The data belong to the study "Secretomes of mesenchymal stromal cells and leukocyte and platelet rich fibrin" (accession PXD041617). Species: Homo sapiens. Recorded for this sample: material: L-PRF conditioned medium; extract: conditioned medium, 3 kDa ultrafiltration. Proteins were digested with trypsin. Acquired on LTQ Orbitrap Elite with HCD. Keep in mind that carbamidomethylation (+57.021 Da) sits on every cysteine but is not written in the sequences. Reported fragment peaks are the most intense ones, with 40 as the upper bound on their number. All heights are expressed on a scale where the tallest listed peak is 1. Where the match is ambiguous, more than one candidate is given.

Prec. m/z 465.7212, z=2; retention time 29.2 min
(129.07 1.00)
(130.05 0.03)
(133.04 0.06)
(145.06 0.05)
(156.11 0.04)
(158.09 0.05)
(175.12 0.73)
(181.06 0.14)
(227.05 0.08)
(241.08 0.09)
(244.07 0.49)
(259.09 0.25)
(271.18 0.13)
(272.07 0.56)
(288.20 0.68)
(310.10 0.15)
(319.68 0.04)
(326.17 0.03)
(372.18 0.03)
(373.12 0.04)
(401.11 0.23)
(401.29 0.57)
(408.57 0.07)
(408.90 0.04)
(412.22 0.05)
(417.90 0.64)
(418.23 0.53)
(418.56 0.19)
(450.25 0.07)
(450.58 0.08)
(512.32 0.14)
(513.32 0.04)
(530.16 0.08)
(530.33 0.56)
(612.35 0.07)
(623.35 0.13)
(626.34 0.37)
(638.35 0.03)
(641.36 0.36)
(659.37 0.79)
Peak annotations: 175.12 = y1, 288.20 = y2, 401.29 = y3, 530.33 = y4, 659.37 = y5, 272.07 = b2, 401.11 = b3, 530.16 = b4, 158.09 = y1-NH3, 271.18 = y2-NH3, 512.32 = y4-H2O, 641.36 = y5-H2O, 244.07 = a2, 373.12 = a3, 241.08 = int. EE-H2O, 259.09 = int. EE, 372.18 = int. EEI, 133.04 = imm C(cam)
Sequences that fit:
1) (pyro)-ECEEIIR - strong, 90%
Modifications: cyclisation to pyroglutamate on the N-terminus; Chemical formula: C38H63N11O14S; Monoisotopic mass: 929.4277 Da; Backbone bonds with an ion: 5 of 6; Measured neutral mass: 929.428 Da; Stretches of unproven order: E1-C2